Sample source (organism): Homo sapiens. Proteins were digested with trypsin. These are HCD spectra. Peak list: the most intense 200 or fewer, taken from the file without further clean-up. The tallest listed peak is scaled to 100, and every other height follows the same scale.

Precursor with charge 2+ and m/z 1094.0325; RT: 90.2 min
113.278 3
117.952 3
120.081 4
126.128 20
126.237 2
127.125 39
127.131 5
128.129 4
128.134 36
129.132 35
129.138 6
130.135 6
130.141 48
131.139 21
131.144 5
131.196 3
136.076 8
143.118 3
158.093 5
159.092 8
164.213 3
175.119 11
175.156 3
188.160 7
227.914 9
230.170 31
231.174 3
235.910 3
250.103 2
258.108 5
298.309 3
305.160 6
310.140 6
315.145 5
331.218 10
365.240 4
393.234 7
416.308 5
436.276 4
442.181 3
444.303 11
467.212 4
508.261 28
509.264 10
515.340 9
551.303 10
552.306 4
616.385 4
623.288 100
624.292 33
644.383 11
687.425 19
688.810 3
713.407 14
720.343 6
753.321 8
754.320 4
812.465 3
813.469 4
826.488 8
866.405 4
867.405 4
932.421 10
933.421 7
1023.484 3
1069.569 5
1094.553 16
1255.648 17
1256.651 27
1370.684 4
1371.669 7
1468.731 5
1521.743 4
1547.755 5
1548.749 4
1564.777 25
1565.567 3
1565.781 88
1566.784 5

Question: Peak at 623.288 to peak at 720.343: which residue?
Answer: Gap of 97.055 observed, consistent with residue mass 97.053 for proline (P).

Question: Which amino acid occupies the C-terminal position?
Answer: The residue is arginine (R).

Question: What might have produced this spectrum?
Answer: [TMT6plex]-YDDPPDWQEILTYFR
Assignment confidence: 99%
Alternatives: none in contention

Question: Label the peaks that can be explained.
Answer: b3 623.288; reporter ion 130.141; reporter ion 127.125; reporter ion 128.134; reporter ion 129.132; b3 M+1 624.292; whole tag 230.170; b2 508.261; y12 1564.777; reporter ion 131.139; reporter ion 126.128; y9 1255.648; y1 175.119; b2 M+1 509.264; b6 932.421; Imm-Y 136.076; internal PPDWQE 753.321; Imm-W 159.092; b6 M+1 933.421; b1 393.234; reporter ion 130.135; reporter ion 129.138; b4 720.343; internal DPP 310.140; y2-NH3 305.160; internal WQ 315.145; internal QE 258.108; y12-NH3 1547.755; reporter ion 131.144; reporter ion 127.131; y8 1069.569; y1-NH3 158.093; a1 365.240; reporter ion 128.129; y12-NH3 M+1 1548.749; y10 1370.684; Imm-F 120.081; internal PPDWQE M+1 754.320; y6 812.465; whole tag M+1 231.174

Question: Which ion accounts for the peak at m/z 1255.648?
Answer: m/z 1255.648 corresponds to y9, i.e. the last 9 residues (WQEILTYFR), charge 1+.

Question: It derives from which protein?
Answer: ATP-binding cassette sub-family E member 1 (ABCE1, P61221), residues 134 to 148.

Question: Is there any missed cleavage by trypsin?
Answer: Zero.

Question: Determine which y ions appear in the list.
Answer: y1, y6, y8, y9, y10 and y12.